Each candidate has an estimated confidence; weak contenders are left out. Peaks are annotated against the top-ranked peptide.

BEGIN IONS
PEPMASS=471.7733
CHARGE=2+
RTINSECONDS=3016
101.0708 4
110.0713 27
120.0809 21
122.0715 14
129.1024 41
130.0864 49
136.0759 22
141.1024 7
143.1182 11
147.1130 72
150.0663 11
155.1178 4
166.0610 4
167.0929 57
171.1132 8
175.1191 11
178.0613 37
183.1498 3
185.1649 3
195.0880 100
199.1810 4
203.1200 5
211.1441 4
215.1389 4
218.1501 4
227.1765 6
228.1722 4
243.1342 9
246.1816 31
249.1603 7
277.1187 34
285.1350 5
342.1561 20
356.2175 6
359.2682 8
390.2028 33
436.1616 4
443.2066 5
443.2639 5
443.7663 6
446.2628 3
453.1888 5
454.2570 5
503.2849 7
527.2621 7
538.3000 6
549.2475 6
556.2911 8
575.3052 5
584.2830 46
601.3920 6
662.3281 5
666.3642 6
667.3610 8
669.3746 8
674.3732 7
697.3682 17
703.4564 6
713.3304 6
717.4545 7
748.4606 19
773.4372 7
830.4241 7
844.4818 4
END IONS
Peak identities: y1+ +K = 147.1130 | y2+ +V = 246.1816 | y3+ +I = 359.2682 | y5+ +EL = 601.3920 | y6+ +F = 748.4606 | y7++ +H = 443.2639 | b2+ +GH = 195.0880 | b3+ +F = 342.1561 | b5+ +EL = 584.2830 | b6+ +I = 697.3682 | y1-H2O+ = 129.1024 | y1-NH3+ = 130.0864 | y2-H2O+ = 228.1722 | b4-H2O+ = 453.1888 | a2+ = 167.0929 | a5+ = 556.2911 | a6+ = 669.3746 | internal LI-CO = 199.1810 | internal EL-CO = 215.1389 | internal LI = 227.1765 | internal EL = 243.1342 | internal FE = 277.1187 | internal HF = 285.1350 | internal ELI = 356.2175 | internal FEL = 390.2028 | internal FELI = 503.2849 | internal HFEL = 527.2621 | imm. H = 110.0713 | imm. F = 120.0809
Sequence: GHFELIVK
Confidence: 99%
Could also be: none in contention
Mods: none | Theoretical neutral mass: 941.5335 Da | Precursor error: -1.5 ppm | Explained intensity: 71% | Bond coverage: 6 of 7

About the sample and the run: The sample: organism: Blastocrithidia nonstop; strain: p57; material: cells; extract: tryptic peptides (FASP). The digest was prepared with trypsin. Precursors were fragmented using HCD; instrument: LTQ Orbitrap Elite.